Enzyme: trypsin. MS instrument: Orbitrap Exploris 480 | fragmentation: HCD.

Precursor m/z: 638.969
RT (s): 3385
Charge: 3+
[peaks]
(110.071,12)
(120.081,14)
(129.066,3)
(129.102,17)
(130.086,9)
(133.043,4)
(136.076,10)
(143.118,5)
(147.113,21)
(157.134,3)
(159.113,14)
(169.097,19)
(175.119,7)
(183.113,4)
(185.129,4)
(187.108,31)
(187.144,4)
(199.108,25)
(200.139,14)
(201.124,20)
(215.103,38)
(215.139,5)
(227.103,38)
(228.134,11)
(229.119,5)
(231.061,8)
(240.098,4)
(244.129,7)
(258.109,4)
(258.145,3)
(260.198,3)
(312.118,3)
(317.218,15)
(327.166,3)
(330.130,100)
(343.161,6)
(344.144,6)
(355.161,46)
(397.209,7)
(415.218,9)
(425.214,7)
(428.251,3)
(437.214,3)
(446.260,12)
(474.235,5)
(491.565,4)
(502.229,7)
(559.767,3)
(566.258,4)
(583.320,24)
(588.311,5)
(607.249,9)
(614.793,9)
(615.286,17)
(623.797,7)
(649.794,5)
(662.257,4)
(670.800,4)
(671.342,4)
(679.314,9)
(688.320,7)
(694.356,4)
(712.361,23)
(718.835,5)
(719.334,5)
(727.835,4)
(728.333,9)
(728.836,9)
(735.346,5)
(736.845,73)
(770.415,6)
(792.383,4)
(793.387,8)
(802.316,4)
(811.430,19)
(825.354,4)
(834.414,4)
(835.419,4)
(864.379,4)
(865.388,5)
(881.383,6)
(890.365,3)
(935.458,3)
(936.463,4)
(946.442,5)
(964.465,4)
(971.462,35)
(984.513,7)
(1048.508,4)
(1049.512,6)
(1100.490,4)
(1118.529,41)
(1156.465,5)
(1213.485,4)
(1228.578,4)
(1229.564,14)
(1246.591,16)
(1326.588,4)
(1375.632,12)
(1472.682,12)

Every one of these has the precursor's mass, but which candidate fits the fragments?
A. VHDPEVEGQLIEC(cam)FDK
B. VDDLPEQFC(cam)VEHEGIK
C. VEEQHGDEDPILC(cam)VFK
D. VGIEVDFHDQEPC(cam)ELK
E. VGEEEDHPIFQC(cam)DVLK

It's B: VDDLPEQFC(cam)VEHEGIK. Matched b and y ions: 1 for A, 20 for B, 2 for C, 2 for D and 2 for E.

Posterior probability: 0.99
Explained peaks: 147.11 [y1 +K] | 260.20 [y2 +I] | 317.22 [y3 +G] | 159.11 [y3²⁺] | 446.26 [y4 +E] | 583.32 [y5 +H] | 712.36 [y6 +E] | 811.43 [y7 +V] | 971.46 [y8 +C(cam)] | 1118.53 [y9 +F] | 559.77 [y9²⁺] | 1246.59 [y10 +Q] | 623.80 [y10²⁺] | 1375.63 [y11 +E] | 688.32 [y11²⁺] | 1472.68 [y12 +P] | 736.85 [y12²⁺] | 793.39 [y13²⁺ +L] | 215.10 [b2 +VD] | 330.13 [b3 +D] | 129.10 [y1-H2O] | 130.09 [y1-NH3] | 428.25 [y4-H2O] | 694.36 [y6-H2O] | 1228.58 [y10-H2O] | 1229.56 [y10-NH3] | 614.79 [y10-H2O²⁺] | 615.29 [y10-NH3²⁺] | 679.31 [y11-H2O²⁺] | 727.84 [y12-H2O²⁺] | 728.33 [y12-NH3²⁺] | 312.12 [b3-H2O] | 187.11 [a2] | 199.11 [internal-PE-CO] | 201.12 [internal-DL-CO] | 227.10 [internal-PE] | 229.12 [internal-DL] | 231.06 [internal-DD] | 240.10 [internal-EQ-H2O] | 258.11 [internal-EQ] | 344.14 [internal-DDL] | 355.16 [internal-PEQ] | 437.21 [internal-HEGI] | 502.23 [internal-PEQF] | 662.26 [internal-PEQFC(cam)] | 110.07 [H immonium] | 120.08 [F immonium] | 133.04 [C(cam) immonium] | 728.84 [y12-NH3²⁺ iso1]